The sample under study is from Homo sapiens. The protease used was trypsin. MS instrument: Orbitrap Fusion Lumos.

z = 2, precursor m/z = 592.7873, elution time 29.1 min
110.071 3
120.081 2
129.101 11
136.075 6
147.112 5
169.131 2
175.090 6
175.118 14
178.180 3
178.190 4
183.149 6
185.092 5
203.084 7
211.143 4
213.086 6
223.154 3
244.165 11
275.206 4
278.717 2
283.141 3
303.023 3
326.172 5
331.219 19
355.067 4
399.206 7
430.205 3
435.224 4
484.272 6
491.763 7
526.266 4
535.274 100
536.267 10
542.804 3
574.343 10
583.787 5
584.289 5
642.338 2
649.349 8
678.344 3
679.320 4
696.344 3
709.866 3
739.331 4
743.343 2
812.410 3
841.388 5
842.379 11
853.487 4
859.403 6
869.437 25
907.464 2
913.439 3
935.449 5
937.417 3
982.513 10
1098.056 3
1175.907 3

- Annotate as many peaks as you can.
  175.118,y_1 +R
331.219,y_2 +R
696.344,y_5 +SYD
859.403,y_6 +Y
430.205,y_6(2+)
535.274,y_8(2+) +PI
213.086,b_2 +DP
326.172,b_3 +I
739.331,b_6 +YSY
679.320,y_5-NH3
841.388,y_6-H2O
842.379,y_6-NH3
526.266,y_8-H2O(2+)
185.092,a_2
583.787,precursor-H2O(2+)
183.149,PI-CO internal
211.143,PI internal
136.075,Imm-Y
584.289,precursor-H2O(2+) 13C

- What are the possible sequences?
  DPIYSYDRR [near certain]

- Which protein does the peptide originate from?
  Retinal-specific phospholipid-transporting ATPase ABCA4 (ABCA4, P78363), residues 357 to 365.